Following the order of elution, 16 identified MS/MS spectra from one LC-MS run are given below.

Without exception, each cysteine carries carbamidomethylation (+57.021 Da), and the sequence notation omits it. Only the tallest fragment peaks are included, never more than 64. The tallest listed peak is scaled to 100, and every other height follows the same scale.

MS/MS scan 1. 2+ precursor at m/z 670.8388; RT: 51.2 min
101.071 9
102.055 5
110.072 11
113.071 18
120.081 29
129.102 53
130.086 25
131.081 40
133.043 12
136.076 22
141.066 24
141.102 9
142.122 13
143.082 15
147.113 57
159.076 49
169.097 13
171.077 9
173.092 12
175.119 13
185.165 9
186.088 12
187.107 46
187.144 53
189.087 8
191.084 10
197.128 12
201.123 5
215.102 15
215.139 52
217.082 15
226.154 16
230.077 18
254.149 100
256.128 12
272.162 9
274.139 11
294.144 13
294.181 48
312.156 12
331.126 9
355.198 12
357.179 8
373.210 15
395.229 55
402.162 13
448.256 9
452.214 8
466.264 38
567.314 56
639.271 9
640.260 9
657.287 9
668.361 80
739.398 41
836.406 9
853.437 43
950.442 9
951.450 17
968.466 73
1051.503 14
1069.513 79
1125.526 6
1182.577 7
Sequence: GTLTDNATTATFK
Confidence in the match: very high
Formula: C57H93N15O22 | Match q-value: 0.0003
Assigned peaks:
immonium F 120.081
y(1)-H2O 129.102
y(1)-NH3 130.086
a(2) 131.081
b(2)-H2O 141.066
y(1) 147.113
b(2) 159.076
int(AT) 173.092
int(NA) 186.088
int(TL-CO) 187.144
int(TD-CO) 189.087
int(TL-H2O) 197.128
int(TL) 215.139
int(TD) 217.082
int(DN) 230.077
b(3)-H2O 254.149
int(ATT-H2O) 256.128
b(3) 272.162
int(ATT) 274.139
y(2) 294.181
int(TDN) 331.126
b(4)-H2O 355.198
b(4) 373.210
y(3) 395.229
int(TDNA) 402.162
y(4)-H2O 448.256
y(4) 466.264
y(5) 567.314
y(6) 668.361
y(7) 739.398
y(8)-NH3 836.406
y(8) 853.437
y(9)-NH3 951.450
y(9) 968.466
y(10)-H2O 1051.503
y(10) 1069.513

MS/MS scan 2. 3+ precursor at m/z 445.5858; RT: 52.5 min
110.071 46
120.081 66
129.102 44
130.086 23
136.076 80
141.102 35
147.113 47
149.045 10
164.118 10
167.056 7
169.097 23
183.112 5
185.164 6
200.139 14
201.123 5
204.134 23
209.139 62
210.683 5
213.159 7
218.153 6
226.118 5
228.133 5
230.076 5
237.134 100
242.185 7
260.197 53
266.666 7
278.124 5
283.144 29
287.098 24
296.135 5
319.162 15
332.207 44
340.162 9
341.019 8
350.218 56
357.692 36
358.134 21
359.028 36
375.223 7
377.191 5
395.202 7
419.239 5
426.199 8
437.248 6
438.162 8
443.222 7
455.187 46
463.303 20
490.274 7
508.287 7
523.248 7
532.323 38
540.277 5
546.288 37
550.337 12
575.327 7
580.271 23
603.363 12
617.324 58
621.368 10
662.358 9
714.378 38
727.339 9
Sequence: HVIISAPAGNDLK
Confidence in the match: very high
Formula: C59H99N17O18 | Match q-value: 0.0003
Assigned peaks:
immonium H 110.071
y(1)-H2O 129.102
y(1)-NH3 130.086
int(AP-CO) 141.102
y(1) 147.113
int(AP) 169.097
int(IS-H2O) 183.112
int(VI-CO) 185.164
int(IS) 201.123
a(2) 209.139
int(VI) 213.159
int(PAG) 226.118
int(ND) 230.076
b(2) 237.134
y(2)-H2O 242.185
y(2) 260.197
b(5)-H2O++ 266.666
int(GND) 287.098
b(3)-H2O 332.207
int(PAGN) 340.162
b(3) 350.218
y(7)++ 357.692
int(AGND) 358.134
y(3) 375.223
int(PAGND) 455.187
b(4) 463.303
b(5)-H2O 532.323
y(5) 546.288
b(5) 550.337
b(6)-H2O 603.363
y(6) 617.324
b(6) 621.368
y(7) 714.378

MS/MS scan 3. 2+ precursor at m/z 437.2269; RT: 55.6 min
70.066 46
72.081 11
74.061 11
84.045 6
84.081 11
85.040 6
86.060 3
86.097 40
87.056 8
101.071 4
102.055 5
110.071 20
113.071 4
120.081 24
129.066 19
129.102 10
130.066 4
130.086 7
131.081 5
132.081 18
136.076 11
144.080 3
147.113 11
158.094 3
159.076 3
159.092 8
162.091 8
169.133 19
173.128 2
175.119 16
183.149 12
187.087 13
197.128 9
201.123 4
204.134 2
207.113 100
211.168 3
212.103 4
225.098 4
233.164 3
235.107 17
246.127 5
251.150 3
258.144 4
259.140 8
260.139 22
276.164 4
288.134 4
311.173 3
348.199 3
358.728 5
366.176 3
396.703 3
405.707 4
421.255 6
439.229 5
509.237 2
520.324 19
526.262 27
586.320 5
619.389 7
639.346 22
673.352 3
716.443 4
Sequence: SFLSYTR
Confidence in the match: very high
Formula: C40H60N10O12 | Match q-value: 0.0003
Assigned peaks:
immonium T 74.061
immonium L/I 86.097
immonium F 120.081
immonium Y 136.076
y(1)-NH3 158.094
int(LS-CO) 173.128
y(1) 175.119
int(LS) 201.123
a(2) 207.113
b(2) 235.107
y(2)-NH3 259.140
y(2) 276.164
y(5)-H2O++ 311.173
y(3) 439.229
y(4)-NH3 509.237
y(4) 526.262
y(5) 639.346

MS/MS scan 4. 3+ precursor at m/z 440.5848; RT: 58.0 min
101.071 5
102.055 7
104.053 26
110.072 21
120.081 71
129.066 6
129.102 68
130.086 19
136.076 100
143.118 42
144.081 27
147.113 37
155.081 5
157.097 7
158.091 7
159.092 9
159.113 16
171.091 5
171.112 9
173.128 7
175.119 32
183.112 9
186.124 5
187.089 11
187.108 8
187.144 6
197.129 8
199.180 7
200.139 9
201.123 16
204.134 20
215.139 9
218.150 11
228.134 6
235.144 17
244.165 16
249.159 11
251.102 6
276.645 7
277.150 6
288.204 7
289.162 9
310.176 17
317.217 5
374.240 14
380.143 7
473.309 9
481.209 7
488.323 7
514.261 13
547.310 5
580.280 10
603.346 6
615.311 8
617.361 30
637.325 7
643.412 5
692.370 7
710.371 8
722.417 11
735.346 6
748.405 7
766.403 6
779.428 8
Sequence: AGTHNVPGIVGLGK
Confidence in the match: very high
Formula: C58H98N18O17 | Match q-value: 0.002
Assigned peaks:
a(2) 101.071
immonium H 110.072
b(2) 129.066
y(1)-H2O 129.102
y(1)-NH3 130.086
y(1) 147.113
y(3)++ 159.113
y(2)-H2O 186.124
y(2)-NH3 187.108
y(2) 204.134
y(3) 317.217
y(4) 374.240
y(5) 473.309
b(5) 481.209
b(6) 580.280
y(7) 643.412

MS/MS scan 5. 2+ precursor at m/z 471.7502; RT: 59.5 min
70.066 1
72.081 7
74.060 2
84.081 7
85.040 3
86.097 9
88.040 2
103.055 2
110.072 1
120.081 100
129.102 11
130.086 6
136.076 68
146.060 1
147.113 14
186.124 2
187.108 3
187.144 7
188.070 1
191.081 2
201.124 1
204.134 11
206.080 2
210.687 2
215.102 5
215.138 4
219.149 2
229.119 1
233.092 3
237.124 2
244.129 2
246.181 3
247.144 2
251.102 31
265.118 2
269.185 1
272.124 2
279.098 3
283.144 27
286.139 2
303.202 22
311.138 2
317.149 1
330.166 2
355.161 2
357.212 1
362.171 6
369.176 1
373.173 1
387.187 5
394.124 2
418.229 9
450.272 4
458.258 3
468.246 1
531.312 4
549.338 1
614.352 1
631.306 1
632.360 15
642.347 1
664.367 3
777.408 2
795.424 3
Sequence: FYTIDGVK
Confidence in the match: very high
Formula: C45H67N9O13 | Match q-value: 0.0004
Assigned peaks:
immonium V 72.081
immonium T 74.060
immonium K-NH3 84.081
immonium L/I 86.097
immonium D 88.040
immonium F 120.081
y(1)-H2O 129.102
y(1)-NH3 130.086
immonium Y 136.076
y(1) 147.113
int(TI-CO) 187.144
int(ID-CO) 201.124
int(TI) 215.138
int(ID) 229.119
int(YT-CO) 237.124
y(2) 246.181
int(YT) 265.118
int(DGV) 272.124
a(2) 283.144
int(IDG) 286.139
y(3) 303.202
b(2) 311.138
int(TID) 330.166
int(TIDG) 387.187
y(4) 418.229
y(5) 531.312
y(6)-H2O 614.352
y(6) 632.360
y(7)-H2O 777.408
y(7) 795.424
Further peaks fit a co-eluting peptide: DYDVFVGK, charge 2, m/z 471.73; its peaks: y(2) 204.134, b(2) 279.098, b(3) 394.124, y(4) 450.272, y(5) 549.338, y(6) 664.367

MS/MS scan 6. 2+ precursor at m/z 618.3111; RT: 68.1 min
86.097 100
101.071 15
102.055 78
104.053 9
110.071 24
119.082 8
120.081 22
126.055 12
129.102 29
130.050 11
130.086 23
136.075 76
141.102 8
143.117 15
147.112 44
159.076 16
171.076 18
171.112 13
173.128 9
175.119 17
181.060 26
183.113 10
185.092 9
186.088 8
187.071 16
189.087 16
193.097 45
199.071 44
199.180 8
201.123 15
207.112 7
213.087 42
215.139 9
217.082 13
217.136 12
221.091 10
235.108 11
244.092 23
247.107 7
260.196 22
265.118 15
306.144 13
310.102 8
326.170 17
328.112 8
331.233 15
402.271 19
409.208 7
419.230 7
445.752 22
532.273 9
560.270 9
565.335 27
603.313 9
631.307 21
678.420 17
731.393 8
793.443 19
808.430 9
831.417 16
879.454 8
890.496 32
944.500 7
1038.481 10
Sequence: ESEPDIYAAIK
Confidence in the match: very high
Formula: C55H86N12O20 | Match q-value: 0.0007
Assigned peaks:
immonium L/I 86.097
a(1) 102.055
y(1)-H2O 129.102
y(1)-NH3 130.086
immonium Y 136.075
y(1) 147.112
int(PD-CO) 185.092
a(2) 189.087
b(2)-H2O 199.071
int(YA-CO) 207.112
int(PD) 213.087
b(2) 217.082
int(YA) 235.108
y(2) 260.196
int(YAA) 306.144
int(PDI) 326.170
b(3)-H2O 328.112
y(3) 331.233
y(4) 402.271
int(IYAA) 419.230
y(8)++ 445.752
int(PDIYA) 560.270
y(5) 565.335
int(PDIYAA) 631.307
y(6) 678.420
y(7) 793.443
y(8) 890.496

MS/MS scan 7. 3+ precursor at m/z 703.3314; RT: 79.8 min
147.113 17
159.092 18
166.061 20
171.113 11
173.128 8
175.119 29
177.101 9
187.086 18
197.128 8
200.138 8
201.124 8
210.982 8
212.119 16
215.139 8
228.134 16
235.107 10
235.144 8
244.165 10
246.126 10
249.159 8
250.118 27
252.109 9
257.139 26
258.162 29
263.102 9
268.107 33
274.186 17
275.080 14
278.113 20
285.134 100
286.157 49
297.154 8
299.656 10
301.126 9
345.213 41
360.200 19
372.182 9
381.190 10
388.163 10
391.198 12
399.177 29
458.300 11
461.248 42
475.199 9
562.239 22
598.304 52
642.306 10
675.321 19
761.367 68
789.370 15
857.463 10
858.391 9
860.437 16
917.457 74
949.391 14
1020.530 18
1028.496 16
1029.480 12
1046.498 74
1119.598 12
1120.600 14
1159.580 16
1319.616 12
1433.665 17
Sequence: FHNYINCIEGVYHTGQR
Confidence in the match: very high
Formula: C93H134N28O27S | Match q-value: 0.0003
Assigned peaks:
y(1) 175.119
int(IN-CO) 200.138
int(IN) 228.134
int(NY-CO) 250.118
int(HN) 252.109
a(2) 257.139
int(NC) 275.080
int(NY) 278.113
b(2) 285.134
y(5)++ 299.656
y(3) 360.200
y(6)-H2O++ 372.182
y(6)++ 381.190
int(INC) 388.163
int(NYI) 391.198
b(3) 399.177
y(4) 461.248
b(7)++ 475.199
b(4) 562.239
y(5) 598.304
b(5) 675.321
y(6) 761.367
b(6) 789.370
y(7) 860.437
y(8) 917.457
b(7) 949.391
y(9)-H2O 1028.496
y(9)-NH3 1029.480
y(9) 1046.498
y(10) 1159.580
y(11) 1319.616
y(12) 1433.665

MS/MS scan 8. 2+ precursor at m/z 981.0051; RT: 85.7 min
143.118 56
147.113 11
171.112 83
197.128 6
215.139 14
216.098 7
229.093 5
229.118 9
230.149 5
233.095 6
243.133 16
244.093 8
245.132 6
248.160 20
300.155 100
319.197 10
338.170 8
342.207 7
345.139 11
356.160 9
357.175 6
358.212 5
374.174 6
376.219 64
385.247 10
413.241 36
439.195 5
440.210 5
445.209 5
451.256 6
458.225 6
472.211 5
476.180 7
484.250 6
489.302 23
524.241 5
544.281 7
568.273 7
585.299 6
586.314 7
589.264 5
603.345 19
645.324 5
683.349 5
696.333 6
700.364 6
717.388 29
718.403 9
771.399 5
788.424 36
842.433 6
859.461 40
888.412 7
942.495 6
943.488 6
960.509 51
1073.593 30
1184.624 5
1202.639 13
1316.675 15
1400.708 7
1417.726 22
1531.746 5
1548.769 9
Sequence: AVELMTNELTAANNIGATK
Confidence in the match: very high
Formula: C82H141N23O30S | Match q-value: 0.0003
Assigned peaks:
a(2) 143.118
y(1) 147.113
b(2) 171.112
int(LT-H2O) 197.128
int(LT) 215.139
int(TN) 216.098
int(NN) 229.093
int(VE) 229.118
y(2)-H2O 230.149
int(MT) 233.095
int(EL) 243.133
int(NE) 244.093
int(LM) 245.132
y(2) 248.160
b(3) 300.155
y(3) 319.197
int(TNE) 345.139
int(ELM-H2O) 356.160
int(NEL) 357.175
y(4)-H2O 358.212
int(ELM) 374.174
y(4) 376.219
a(4) 385.247
b(4) 413.241
int(TNEL) 458.225
int(MTNE) 476.180
y(5) 489.302
b(5) 544.281
y(6)-NH3 586.314
y(6) 603.345
b(6) 645.324
y(7)-NH3 700.364
y(7) 717.388
y(8)-NH3 771.399
y(8) 788.424
y(9)-NH3 842.433
y(9) 859.461
b(8) 888.412
y(10)-H2O 942.495
y(10)-NH3 943.488
y(10) 960.509
y(11) 1073.593
y(12)-H2O 1184.624
y(12) 1202.639
y(13) 1316.675
y(14)-NH3 1400.708
y(14) 1417.726
y(15)-NH3 1531.746
y(15) 1548.769

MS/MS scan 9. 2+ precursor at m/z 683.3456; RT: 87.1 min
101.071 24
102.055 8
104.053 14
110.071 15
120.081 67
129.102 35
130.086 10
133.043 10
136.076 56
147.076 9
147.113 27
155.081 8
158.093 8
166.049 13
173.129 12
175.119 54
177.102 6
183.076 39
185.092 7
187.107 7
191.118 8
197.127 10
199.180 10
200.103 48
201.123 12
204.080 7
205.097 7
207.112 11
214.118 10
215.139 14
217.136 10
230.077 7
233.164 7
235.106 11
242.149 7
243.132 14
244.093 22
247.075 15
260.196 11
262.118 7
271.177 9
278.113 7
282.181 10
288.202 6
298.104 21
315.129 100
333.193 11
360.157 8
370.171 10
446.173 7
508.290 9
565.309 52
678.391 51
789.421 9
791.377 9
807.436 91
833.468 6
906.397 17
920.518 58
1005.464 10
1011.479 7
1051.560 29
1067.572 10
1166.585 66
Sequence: AQDMIELGGYIR
Confidence in the match: very high
Formula: C59H96N16O19S | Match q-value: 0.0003
Assigned peaks:
immonium Q 101.071
immonium E 102.055
immonium M 104.053
immonium Y 136.076
y(1)-NH3 158.093
y(1) 175.119
b(2)-NH3 183.076
b(2) 200.103
int(IE-CO) 215.139
int(IE) 243.132
int(QD) 244.093
int(DM) 247.075
y(2)-NH3 271.177
int(GGY) 278.113
y(2) 288.202
b(3)-NH3 298.104
b(3) 315.129
int(DMI) 360.157
b(4) 446.173
y(4) 508.290
y(5) 565.309
y(6) 678.391
y(7)-H2O 789.421
y(7) 807.436
y(8) 920.518
y(9) 1051.560
y(10) 1166.585

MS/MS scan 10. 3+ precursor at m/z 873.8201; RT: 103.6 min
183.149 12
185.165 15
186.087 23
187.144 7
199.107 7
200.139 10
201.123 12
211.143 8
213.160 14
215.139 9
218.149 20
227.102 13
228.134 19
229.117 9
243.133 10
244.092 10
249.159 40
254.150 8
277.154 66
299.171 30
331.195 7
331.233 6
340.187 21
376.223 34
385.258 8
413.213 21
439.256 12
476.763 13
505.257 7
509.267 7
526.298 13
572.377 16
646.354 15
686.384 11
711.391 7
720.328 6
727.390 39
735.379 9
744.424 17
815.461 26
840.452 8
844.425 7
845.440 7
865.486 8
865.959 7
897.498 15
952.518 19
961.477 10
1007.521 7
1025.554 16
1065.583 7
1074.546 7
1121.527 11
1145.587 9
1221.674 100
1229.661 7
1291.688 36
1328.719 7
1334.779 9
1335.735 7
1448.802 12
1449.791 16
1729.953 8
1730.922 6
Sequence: LYVLEGSKPIEVPELHAGDIGAIAK
Confidence in the match: high
Formula: C120H195N29O36 | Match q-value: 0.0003
Assigned peaks:
y(2)-H2O 200.139
y(2)-NH3 201.123
y(2) 218.149
int(AGD) 244.092
a(2) 249.159
b(2) 277.154
y(3) 331.233
int(PIE) 340.187
b(3) 376.223
int(PIEV) 439.256
y(10)++ 476.763
y(6) 572.377
y(13)++ 646.354
y(8)-NH3 727.390
y(8) 744.424
y(9) 815.461
y(17)++ 865.486
y(10) 952.518
y(13) 1291.688
y(17) 1729.953

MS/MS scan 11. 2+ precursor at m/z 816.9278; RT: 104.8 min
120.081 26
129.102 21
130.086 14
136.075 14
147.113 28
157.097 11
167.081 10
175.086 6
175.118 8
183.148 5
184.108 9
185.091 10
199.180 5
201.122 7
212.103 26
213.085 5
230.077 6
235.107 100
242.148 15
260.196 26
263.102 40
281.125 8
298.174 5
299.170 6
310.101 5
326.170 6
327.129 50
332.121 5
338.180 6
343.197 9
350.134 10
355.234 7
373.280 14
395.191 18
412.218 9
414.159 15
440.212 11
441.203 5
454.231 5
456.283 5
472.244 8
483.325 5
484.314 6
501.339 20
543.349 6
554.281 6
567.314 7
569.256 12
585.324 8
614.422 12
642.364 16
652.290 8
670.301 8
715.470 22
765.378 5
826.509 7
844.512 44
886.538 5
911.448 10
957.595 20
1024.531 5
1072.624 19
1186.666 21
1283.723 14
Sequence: DFSPNDIETIQILK
Confidence in the match: very high
Formula: C73H117N17O25 | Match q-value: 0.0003
Assigned peaks:
immonium F 120.081
y(1)-H2O 129.102
y(1)-NH3 130.086
y(1) 147.113
int(SP-CO) 157.097
int(SP-H2O) 167.081
int(PN-CO) 184.108
int(SP) 185.091
int(PN) 212.103
int(ND) 230.077
a(2) 235.107
int(IQ) 242.148
y(2) 260.196
b(2) 263.102
int(PND) 327.129
b(3)-H2O 332.121
int(TIQ) 343.197
b(3) 350.134
int(IQI) 355.234
y(3) 373.280
int(SPND) 414.159
int(PNDI) 440.212
int(TIQI) 456.283
y(4)-H2O 483.325
y(4)-NH3 484.314
y(4) 501.339
int(PNDIE) 569.256
y(10)-NH3++ 585.324
y(5) 614.422
y(11)++ 642.364
int(PNDIET) 670.301
y(6) 715.470
y(7)-H2O 826.509
y(7) 844.512
y(8) 957.595
y(9) 1072.624
y(10) 1186.666
y(11) 1283.723

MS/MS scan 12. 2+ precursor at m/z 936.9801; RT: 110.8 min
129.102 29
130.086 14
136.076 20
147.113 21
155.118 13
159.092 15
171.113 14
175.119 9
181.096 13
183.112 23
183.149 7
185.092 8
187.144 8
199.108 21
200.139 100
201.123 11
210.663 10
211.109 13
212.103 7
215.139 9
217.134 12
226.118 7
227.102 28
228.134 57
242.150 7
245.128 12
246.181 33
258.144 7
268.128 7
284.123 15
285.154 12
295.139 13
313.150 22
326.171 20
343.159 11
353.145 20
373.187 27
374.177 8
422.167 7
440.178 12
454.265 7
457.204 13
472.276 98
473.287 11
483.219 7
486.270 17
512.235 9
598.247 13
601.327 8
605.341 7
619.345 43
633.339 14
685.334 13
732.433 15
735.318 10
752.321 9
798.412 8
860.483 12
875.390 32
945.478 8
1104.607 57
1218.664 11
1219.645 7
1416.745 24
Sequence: NLGGDPTNPFQIFPEVK
Confidence in the match: very high
Formula: C86H129N21O26 | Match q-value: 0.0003
Assigned peaks:
y(1)-H2O 129.102
y(1)-NH3 130.086
y(1) 147.113
int(LG) 171.113
int(PT-H2O) 181.096
int(PT) 199.108
a(2) 200.139
b(2)-NH3 211.109
int(NP) 212.103
int(PF-CO) 217.134
int(PE) 227.102
b(2) 228.134
int(QI) 242.150
int(PF) 245.128
y(2) 246.181
b(3)-NH3 268.128
b(3) 285.154
int(PTN-H2O) 295.139
int(PTN) 313.150
int(PEV) 326.171
int(LGGD) 343.159
int(PFQ) 373.187
b(5)-NH3 440.178
y(4)-H2O 454.265
b(5) 457.204
y(4) 472.276
int(PFQI) 486.270
y(5) 619.345
int(PFQIF) 633.339
int(PTNPFQ) 685.334
y(6) 732.433
b(8)-NH3 752.321
y(7) 860.483
y(9) 1104.607
y(12) 1416.745

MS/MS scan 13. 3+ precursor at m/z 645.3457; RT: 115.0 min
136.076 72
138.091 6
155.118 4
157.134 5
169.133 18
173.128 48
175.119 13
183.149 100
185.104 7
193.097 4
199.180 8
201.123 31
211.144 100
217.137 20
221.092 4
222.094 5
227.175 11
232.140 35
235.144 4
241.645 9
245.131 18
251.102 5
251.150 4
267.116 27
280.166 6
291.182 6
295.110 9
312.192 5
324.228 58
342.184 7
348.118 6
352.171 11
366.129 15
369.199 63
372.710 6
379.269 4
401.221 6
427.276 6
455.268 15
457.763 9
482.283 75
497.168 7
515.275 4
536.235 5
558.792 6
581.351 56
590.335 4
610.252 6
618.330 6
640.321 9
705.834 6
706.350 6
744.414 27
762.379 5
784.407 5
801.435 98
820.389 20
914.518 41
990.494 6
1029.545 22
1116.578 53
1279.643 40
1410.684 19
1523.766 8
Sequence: VTPLLMYSDLGYVIHGR
Confidence in the match: very high
Formula: C89H140N22O24S | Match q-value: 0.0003
Assigned peaks:
immonium Y 136.076
a(2) 173.128
y(1) 175.119
int(PL-CO) 183.149
y(3)++ 185.104
int(GY-CO) 193.097
int(LL-CO) 199.180
b(2) 201.123
int(PL) 211.144
int(LM-CO) 217.137
int(GY) 221.092
int(LL) 227.175
y(2) 232.140
y(4)++ 241.645
int(LM) 245.131
int(YS) 251.102
int(IH) 251.150
int(MY-CO) 267.116
b(3)-H2O 280.166
y(5)++ 291.182
int(MY) 295.110
int(TPL) 312.192
int(PLL) 324.228
int(YSD-H2O) 348.118
y(3)-NH3 352.171
int(YSD) 366.129
y(3) 369.199
y(6)++ 372.710
y(7)++ 401.221
int(PLLM) 455.268
y(8)++ 457.763
y(4) 482.283
int(MYSD) 497.168
y(9)++ 515.275
y(10)++ 558.792
y(5) 581.351
int(PLLMY) 618.330
y(11)++ 640.321
y(6) 744.414
y(13)++ 762.379
y(7)-NH3 784.407
y(7) 801.435
y(8) 914.518
y(9) 1029.545
y(10) 1116.578
y(11) 1279.643
y(12) 1410.684
y(13) 1523.766

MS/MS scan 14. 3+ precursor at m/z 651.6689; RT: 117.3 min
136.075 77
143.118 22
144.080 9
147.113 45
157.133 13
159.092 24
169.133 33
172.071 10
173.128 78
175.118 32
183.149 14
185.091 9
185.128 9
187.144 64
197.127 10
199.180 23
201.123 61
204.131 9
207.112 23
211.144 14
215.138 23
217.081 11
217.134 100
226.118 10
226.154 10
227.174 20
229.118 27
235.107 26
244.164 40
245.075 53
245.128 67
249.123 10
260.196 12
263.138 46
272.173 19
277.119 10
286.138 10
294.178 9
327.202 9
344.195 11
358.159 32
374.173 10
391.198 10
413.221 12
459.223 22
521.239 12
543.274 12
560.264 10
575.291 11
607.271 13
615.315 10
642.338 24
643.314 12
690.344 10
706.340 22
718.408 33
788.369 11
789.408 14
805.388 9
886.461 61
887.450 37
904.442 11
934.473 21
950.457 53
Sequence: LMEFLGNVVPFVSEM(ox)PK
Confidence in the match: very high
Formula: C90H141N19O25S2 | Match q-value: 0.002
Assigned peaks:
y(1) 147.113
a(2) 217.134
y(2)-H2O 226.154
y(2) 244.164
b(2) 245.128
y(3)-CH4SO 327.202
int(VPF) 344.195
b(3) 374.173
y(3) 391.198
b(4) 521.239
y(5)-CH4SO 543.274
int(PFVSE) 560.264
y(5) 607.271
y(6)-CH4SO 642.338
y(6) 706.340
b(7)-NH3 788.369
y(7)-CH4SO 789.408
b(7) 805.388
y(8)-CH4SO 886.461
b(8) 904.442
y(8) 950.457

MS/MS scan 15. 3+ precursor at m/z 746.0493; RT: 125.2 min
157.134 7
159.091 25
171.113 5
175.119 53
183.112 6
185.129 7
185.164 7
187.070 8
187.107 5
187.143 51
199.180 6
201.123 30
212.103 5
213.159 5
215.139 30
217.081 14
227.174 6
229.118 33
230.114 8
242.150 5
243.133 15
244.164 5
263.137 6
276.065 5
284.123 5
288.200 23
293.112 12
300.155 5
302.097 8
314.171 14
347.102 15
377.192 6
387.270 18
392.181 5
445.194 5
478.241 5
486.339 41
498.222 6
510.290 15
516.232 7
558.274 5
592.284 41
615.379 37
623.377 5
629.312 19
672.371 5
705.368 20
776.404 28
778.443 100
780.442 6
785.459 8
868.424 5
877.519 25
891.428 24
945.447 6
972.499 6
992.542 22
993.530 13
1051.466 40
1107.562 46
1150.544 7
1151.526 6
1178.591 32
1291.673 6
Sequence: LDLDTASTQLADDVYEVVLR
Confidence in the match: very high
Formula: C97H158N24O36 | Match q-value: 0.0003
Assigned peaks:
int(LA-CO) 157.134
y(1) 175.119
int(LA) 185.129
int(VL-CO) 185.164
int(AD) 187.070
a(2) 201.123
int(TQ-H2O) 212.103
int(VL) 213.159
int(DT) 217.081
b(2) 229.118
int(TQ) 230.114
int(QL) 242.150
int(VY) 263.137
y(2) 288.200
int(YE) 293.112
int(LAD) 300.155
int(ADD) 302.097
y(3) 387.270
int(VYE) 392.181
int(DLDT) 445.194
y(4) 486.339
b(5) 558.274
y(5) 615.379
b(6) 629.312
y(6) 778.443
y(7) 877.519
b(9) 945.447
y(8) 992.542
y(9) 1107.562
y(10) 1178.591
y(11) 1291.673

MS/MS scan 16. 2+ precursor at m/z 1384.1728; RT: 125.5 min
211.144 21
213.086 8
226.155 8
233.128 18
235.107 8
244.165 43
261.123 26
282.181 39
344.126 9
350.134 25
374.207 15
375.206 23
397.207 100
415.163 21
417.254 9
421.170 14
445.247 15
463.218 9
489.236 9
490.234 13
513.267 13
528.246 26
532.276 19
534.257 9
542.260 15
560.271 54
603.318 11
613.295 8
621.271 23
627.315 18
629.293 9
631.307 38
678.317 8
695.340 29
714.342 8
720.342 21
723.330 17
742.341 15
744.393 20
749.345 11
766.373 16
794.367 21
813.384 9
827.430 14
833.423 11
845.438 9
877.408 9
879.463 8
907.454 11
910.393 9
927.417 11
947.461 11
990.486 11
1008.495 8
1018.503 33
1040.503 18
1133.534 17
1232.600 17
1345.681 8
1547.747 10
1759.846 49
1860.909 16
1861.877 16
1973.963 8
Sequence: YPLADYALTPDMAIVDANLVMDMPK
Confidence in the match: very high
Formula: C124H195N27O38S3 | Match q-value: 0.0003
Assigned peaks:
int(PL) 211.144
int(PD) 213.086
y(2)-H2O 226.155
a(2) 233.128
int(YA) 235.107
y(2) 244.165
b(2) 261.123
int(PLA) 282.181
int(PDM) 344.126
int(ADY) 350.134
b(3) 374.207
y(3) 375.206
int(PLAD) 397.207
int(PDMA) 415.163
int(ADYA) 421.170
b(4) 445.247
int(LADY) 463.218
y(4) 490.234
int(PDMAI) 528.246
a(5) 532.276
b(5)-H2O 542.260
b(5) 560.271
y(5) 621.271
int(PDMAIV) 627.315
int(PLADYA) 631.307
a(6) 695.340
y(6) 720.342
b(6) 723.330
a(7) 766.373
b(7) 794.367
y(7) 833.423
a(8) 879.463
b(8) 907.454
y(8) 947.461
b(9)-H2O 990.486
b(9) 1008.495
y(9) 1018.503
y(10) 1133.534
y(11) 1232.600
y(12) 1345.681
y(14) 1547.747
y(16) 1759.846
y(17) 1860.909
y(18) 1973.963

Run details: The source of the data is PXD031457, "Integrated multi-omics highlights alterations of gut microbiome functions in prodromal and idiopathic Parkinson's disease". Sample conditions: organism: human gut metagenome; material: feces. Digested with trypsin. Instrument: Q Exactive HF.